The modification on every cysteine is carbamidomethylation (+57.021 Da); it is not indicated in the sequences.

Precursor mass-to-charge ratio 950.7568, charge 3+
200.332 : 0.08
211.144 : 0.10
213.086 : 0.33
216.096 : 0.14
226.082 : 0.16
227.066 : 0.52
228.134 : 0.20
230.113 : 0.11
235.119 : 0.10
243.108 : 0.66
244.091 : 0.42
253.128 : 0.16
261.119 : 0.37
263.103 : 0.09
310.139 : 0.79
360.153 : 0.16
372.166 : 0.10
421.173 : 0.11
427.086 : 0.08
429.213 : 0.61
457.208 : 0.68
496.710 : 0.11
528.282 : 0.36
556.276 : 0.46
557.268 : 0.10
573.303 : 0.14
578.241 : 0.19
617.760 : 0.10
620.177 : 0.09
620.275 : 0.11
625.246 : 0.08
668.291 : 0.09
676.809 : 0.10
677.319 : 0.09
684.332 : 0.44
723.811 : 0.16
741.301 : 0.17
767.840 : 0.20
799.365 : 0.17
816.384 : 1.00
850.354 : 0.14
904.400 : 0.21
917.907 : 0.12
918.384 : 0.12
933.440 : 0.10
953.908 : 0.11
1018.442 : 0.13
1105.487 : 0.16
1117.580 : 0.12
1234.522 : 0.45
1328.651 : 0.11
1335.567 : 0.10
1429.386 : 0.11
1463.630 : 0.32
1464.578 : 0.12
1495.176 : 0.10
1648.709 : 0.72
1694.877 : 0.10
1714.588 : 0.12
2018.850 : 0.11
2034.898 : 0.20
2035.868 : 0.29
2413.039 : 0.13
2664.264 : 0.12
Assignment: GGYHYYHNLETQAGGWAEPPDFVQN
Certainty: 0.99
Other possibilities: none
Chemical formula: C130H172N34O40 | Precursor mass error: +0.5 ppm | Explained intensity: 58% | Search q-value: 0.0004 | Protein's organism: Rattus norvegicus | Observed mass: 2849.249 Da | Order taken from the database: G1-Y5, H7-N8, A17-E18, P19-V23, Q24-N25
Assignments:
y(7): 816.38
int(PPD): 310.14
b(15): 1648.71
int(PPDF): 457.21
y(2)-H2O: 243.11
int(PPDFV): 556.28
b(10): 1234.52
int(PPDFVQ): 684.33
y(2)-NH3: 244.09
y(2): 261.12
b(12): 1463.63
b(13)++: 767.84
b(18): 2034.90
b(5): 578.24
y(7)-NH3: 799.37
b(6): 741.30
b(9): 1105.49
b(12)-NH3++: 723.81
int(PDF): 360.15
b(16)++: 917.91
b(8)++: 496.71
b(11): 1335.57
int(AGGW): 372.17
b(10)++: 617.76
b(11)++: 668.29

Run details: The sample derives from Rattus norvegicus. Peptides were produced with trypsin as the protease. Acquisition instrument: Q Exactive. Processing: isotope clusters collapsed and converted to charge 1; other peaks left as measured.